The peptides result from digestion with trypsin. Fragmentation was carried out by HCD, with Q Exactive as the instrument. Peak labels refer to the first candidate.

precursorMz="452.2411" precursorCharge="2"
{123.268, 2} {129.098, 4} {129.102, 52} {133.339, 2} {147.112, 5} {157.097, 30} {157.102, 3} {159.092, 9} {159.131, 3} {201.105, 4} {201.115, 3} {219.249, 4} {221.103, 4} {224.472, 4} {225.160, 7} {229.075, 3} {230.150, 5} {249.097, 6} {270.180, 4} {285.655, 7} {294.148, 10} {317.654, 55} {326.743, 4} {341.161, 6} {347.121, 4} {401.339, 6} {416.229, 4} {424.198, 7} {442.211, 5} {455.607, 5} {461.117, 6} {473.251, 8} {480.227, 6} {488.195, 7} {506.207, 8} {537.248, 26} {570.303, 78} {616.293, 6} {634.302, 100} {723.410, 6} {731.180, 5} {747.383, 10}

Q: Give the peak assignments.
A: 129.102 a2+ | 147.112 y1+ | 157.097 b2+ | 159.092 Imm-W | 230.150 y2-CH4SO+ | 270.180 b3+ | 285.655 y5-CH4SO++ | 294.148 y2+ | 317.654 y5++ | 341.161 int. PGW | 416.229 y3-CH4SO+ | 473.251 y4-CH4SO+ | 480.227 y3+ | 488.195 int. PGWM[Oxidation] | 537.248 y4+ | 570.303 y5-CH4SO+ | 634.302 y5+ | 747.383 y6+

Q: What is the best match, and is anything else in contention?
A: GVLPGWM[Oxidation]K (99%)

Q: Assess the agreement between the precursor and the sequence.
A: Error -0.8 ppm vs. calculated m/z 452.2415.